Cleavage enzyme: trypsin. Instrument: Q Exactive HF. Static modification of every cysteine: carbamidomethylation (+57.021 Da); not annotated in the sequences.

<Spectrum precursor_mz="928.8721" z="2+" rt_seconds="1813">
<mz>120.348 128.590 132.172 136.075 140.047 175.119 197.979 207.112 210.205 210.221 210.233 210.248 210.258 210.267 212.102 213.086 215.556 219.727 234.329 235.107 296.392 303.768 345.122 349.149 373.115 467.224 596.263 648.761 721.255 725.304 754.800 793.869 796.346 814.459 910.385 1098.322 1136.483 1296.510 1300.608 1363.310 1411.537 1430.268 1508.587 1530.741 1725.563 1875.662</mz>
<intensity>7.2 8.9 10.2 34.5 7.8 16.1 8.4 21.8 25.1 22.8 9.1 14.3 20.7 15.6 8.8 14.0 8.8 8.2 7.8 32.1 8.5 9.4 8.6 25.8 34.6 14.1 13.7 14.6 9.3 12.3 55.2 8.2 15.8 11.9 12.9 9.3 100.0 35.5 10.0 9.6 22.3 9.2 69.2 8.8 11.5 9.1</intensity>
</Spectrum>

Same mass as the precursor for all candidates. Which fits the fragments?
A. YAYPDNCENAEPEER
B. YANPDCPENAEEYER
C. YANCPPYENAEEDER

B, i.e. YANPDCPENAEEYER. Matched b and y ions by option: 2 for A, 15 for B and 5 for C.

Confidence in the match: 0.99
Peak identities: y9+ at 1136.483; y12+ at 1508.587; y12++ at 754.800; y10+ at 1296.510; internal-PDC at 373.115; immonium Y at 136.075; b2+ at 235.107; b3+ at 349.149; y11+ at 1411.537; a2+ at 207.112; y1+ at 175.119; y6+ at 796.346; y10++ at 648.761; y3+ at 467.224; internal-PD at 213.086; y4+ at 596.263; y7+ at 910.385; y5+ at 725.304; b6+ at 721.255; internal-NP at 212.102